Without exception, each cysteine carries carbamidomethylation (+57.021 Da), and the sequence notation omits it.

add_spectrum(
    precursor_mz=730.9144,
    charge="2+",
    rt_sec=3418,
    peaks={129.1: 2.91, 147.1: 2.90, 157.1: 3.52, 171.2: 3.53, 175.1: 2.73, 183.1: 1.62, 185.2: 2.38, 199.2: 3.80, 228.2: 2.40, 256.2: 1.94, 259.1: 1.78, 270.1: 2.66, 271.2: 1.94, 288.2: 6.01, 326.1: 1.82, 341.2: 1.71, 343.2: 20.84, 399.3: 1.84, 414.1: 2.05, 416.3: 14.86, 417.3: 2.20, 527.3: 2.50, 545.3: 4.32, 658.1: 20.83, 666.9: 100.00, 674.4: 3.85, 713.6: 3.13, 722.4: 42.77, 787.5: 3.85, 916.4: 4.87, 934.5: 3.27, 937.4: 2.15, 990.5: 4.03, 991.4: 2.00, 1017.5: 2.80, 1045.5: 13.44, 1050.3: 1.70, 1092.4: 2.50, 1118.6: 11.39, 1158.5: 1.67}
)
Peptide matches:
* RADAIFIEELRK (0.99)
Modified residues: none | Theoretical neutral mass: 1459.8147 Da | Mass error: -0.3 ppm | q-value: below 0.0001 | Precursor neutral mass: 1459.814 Da
Fragment assignments: 147.1 [y1], 228.2 [b2], 326.1 [b3-NH3], 343.2 [b3], 399.3 [y3-NH3], 414.1 [b4], 416.3 [y3], 417.3 [y3 M+1], 545.3 [y4], 658.1 [b11^2], 916.4 [b8], 934.5 [y7], 1017.5 [a9], 1045.5 [b9], 1118.6 [y9], 1158.5 [b10]

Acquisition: In terms of species, the sample is from Salmonella phage SPN3US. Experimental condition: material: cells; medium: M9CA medium with glucose. The proteins had been digested by trypsin. Data acquired on Orbitrap Fusion Lumos. Fragment tolerance: 0.5 m/z.